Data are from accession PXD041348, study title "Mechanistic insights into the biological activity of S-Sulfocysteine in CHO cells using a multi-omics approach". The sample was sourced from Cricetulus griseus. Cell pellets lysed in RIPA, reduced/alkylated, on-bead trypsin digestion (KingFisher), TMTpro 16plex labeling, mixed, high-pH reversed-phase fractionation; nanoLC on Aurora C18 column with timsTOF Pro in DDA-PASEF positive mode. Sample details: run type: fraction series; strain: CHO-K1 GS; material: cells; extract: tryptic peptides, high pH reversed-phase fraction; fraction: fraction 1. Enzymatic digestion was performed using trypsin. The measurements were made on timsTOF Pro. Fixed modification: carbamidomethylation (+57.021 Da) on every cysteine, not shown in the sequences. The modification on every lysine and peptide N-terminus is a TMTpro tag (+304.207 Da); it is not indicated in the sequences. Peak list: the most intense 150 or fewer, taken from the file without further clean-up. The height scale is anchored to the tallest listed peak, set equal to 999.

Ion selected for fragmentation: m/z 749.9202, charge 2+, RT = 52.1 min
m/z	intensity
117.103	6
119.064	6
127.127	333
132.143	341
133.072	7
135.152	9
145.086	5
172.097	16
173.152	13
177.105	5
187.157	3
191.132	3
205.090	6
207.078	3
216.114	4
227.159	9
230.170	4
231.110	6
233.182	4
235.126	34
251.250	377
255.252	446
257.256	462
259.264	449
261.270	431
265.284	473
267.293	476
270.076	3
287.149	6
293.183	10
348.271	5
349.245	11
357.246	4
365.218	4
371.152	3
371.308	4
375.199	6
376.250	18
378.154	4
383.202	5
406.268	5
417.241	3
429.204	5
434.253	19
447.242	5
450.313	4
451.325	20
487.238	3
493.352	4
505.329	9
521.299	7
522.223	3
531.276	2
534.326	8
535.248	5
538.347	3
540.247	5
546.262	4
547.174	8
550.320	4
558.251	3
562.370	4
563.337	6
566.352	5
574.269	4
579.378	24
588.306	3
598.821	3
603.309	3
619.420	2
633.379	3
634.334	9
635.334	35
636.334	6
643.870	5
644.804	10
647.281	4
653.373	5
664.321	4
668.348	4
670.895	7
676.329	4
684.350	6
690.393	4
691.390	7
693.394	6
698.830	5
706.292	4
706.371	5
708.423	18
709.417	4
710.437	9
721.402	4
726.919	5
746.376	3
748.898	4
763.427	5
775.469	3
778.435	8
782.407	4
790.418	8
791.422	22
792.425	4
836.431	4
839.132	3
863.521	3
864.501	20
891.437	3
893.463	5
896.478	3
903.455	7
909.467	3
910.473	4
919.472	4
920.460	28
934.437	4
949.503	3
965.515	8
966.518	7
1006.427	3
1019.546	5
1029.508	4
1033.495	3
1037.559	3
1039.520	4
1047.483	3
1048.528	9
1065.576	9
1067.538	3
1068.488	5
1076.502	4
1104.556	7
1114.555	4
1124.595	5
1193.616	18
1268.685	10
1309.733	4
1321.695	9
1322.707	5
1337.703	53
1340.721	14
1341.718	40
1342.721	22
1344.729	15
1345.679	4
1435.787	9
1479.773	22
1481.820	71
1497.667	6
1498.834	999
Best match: ASGDGVEQK
Match probability: 90%
Chemical formula: C51[13C]14H109N13[15N]4O22 | Theoretical neutral mass: 1497.8284 Da | Backbone bonds with an ion: 5 of 8 | Neutral mass: 1497.826 Da | Order taken from the database: S2-D4, G5-V6
Fragment assignments: tag reporter = 127.127, tag reporter = 132.143, tag reporter = 135.152, b1 = 376.250, y1 = 451.325, y2 = 579.378, b4 = 635.334, b4 13C = 636.334, y3-NH3 = 691.390, y3 = 708.423, a6 = 763.427, b6 = 791.422, b6 13C = 792.425, y5 = 864.501, b7 = 920.460, y7-NH3 = 1019.546, b8 = 1048.528, p = 1498.834